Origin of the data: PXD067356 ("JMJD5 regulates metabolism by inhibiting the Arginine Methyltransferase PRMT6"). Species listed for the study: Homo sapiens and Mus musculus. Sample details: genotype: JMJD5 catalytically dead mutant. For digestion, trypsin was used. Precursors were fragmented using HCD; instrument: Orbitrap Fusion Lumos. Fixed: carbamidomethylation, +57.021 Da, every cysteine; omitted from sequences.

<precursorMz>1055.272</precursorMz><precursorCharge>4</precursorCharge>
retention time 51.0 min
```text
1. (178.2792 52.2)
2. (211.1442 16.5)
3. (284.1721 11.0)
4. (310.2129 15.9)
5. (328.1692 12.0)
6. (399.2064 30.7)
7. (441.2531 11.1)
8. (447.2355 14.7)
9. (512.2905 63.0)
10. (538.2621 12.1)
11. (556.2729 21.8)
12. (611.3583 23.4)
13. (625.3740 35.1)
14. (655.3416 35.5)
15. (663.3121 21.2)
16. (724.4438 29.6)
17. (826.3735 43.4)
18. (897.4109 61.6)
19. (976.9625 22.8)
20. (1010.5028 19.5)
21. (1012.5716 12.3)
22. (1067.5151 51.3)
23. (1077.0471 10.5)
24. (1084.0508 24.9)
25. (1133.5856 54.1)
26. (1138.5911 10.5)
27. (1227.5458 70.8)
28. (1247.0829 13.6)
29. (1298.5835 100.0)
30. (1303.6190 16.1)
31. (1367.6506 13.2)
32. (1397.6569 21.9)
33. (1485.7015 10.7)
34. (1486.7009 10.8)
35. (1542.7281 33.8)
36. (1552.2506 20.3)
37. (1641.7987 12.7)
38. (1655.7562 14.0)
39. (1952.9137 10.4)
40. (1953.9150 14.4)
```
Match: IPVMALVGNDAGWTQISREQVPSLGSNVACGLAYTDYHK
Probability: 99%
Runners-up: n/a
Mods: only the fixed ones
Share of listed intensity explained: 78%
Bonds covered: 20 of 38
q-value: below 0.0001
Species: Homo sapiens
Observed mass: 4217.059 Da
Residues whose order the peaks leave open: I1-P2, G8-G12, W13-Q20, P22-L24, G25-N27, T35-D36, H38-K39
Ion assignments: {"1298.58": "y11", "1227.55": "y10", "512.29": "b5", "897.41": "y7", "1133.59": "b21++", "1067.52": "y9", "826.37": "y6", "625.37": "b6", "399.21": "internal-PVMA", "724.44": "b7", "1084.05": "b20++", "611.36": "internal-PVMALV", "976.96": "y18++", "1397.66": "y12", "556.27": "internal-PSLGSN", "663.31": "y5", "1010.50": "y8", "211.14": "b2", "1303.62": "y36+++", "310.21": "b3", "447.24": "y3", "1953.92": "y18 iso1", "1655.76": "y15", "328.17": "internal-PVM", "441.25": "b4", "284.17": "y2", "1138.59": "b12", "1952.91": "y18"}